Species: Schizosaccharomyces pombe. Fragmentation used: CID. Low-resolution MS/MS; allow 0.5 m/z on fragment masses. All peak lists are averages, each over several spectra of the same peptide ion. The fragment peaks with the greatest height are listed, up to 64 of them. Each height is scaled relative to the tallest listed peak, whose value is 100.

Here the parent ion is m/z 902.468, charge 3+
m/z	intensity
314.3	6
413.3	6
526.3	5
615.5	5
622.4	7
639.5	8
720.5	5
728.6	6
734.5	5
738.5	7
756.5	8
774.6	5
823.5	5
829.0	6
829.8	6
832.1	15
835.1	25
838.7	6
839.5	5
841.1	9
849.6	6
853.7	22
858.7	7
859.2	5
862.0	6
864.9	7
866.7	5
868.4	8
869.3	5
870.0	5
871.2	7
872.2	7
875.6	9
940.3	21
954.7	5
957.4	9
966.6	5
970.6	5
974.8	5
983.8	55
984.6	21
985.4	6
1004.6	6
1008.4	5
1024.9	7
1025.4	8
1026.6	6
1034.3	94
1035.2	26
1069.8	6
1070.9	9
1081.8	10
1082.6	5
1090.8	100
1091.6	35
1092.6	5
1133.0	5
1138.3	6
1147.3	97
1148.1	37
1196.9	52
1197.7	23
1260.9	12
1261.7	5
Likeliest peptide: NAQVILTSTDSEYSHLAFINTPRK
P(correct): 0.99
Other contenders: none in contention
PTMs: none | Elemental formula: C119H189N33O39 | Calculated mass: 2704.3820 Da | Protein match: Peroxiredoxin tpx1 (tpx1, O74887) | Order taken from the database: N1-A2, T9-D10, S11-A17, N20-K24
Interpreted peaks: y5 (615.5) | y6 (728.6) | y7 (875.6) | y14²⁺ (832.1) | y16²⁺ (940.3) | y17²⁺ (983.8) | y18²⁺ (1034.3) | y19²⁺ (1090.8) | y20²⁺ (1147.3) | y22²⁺ (1260.9) | y22³⁺ (841.1) | b3 (314.3) | b4 (413.3) | b6 (639.5) | y19-H2O²⁺ (1081.8) | y22-H2O³⁺ (835.1) | b6-NH3 (622.4) | y10 or y21²⁺ (1196.9)